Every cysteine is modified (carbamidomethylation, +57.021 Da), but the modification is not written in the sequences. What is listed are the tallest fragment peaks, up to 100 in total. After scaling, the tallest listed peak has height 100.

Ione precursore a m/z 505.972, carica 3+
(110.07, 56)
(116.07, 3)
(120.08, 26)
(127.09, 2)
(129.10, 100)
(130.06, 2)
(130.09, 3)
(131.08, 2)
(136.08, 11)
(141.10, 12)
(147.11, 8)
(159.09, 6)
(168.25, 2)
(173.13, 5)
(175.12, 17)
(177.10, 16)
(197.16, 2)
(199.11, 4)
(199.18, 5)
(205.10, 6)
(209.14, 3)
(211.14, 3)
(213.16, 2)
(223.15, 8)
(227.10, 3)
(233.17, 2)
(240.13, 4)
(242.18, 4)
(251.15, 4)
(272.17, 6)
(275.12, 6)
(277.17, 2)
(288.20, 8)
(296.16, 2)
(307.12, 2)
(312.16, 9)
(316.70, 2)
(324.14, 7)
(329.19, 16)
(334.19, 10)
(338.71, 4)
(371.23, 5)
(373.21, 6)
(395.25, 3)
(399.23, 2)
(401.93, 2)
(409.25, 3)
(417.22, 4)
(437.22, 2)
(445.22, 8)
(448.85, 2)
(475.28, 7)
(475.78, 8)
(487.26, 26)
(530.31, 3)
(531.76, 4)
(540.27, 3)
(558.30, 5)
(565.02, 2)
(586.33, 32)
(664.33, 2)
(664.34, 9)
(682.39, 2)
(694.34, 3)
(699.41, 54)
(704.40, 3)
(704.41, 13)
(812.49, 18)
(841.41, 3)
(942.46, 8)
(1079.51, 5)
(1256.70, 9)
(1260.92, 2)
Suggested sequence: LKEPVHILVGTPGR
How sure: very strong
Theoretical neutral mass: 1514.8933 Da; Explained intensity: 48%; Bond coverage: 9 of 13; Neutral mass: 1514.894 Da; Order not fixed by the main ion series: L1-K2, P4-V5, G10-T11, P12-G13
Peaks accounted for:
y(1) 175.12
y(3) 329.19
y(5) 487.26
y(6) 586.33
y(7) 699.41
y(8) 812.49
y(9)^2 475.28
b(2) 242.18
b(3) 371.23
b(6) 704.41
b(7)^2 409.25
y(3)-NH3 312.16
y(7)-NH3 682.39
y(12)-H2O 1256.70
internal TP 199.11
internal LV 213.16
internal HI-CO 223.15
internal EP 227.10
internal HI 251.15
internal PVH 334.19
imm H 110.07
y(9)^2 13C 475.78

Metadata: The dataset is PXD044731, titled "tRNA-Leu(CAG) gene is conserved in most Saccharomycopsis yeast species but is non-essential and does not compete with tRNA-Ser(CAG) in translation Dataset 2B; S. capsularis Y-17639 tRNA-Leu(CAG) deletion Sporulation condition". Sample source (organism): Saccharomycopsis capsularis. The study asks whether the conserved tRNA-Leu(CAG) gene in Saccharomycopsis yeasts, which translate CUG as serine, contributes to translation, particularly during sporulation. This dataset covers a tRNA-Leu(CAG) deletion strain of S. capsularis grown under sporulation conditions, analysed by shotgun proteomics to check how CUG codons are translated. Sample conditions: strain: NRRL Y-17639; genotype: tRNA-Leu(CAG) deletion; material: cells; treatment: sporulation condition; medium: YM agar; time: 24 days at 25 °C. Proteolysis: trypsin. Data acquired on Q Exactive. The peak lists were processed by MaxQuant, which moves fragments of known charge to their 1+ m/z.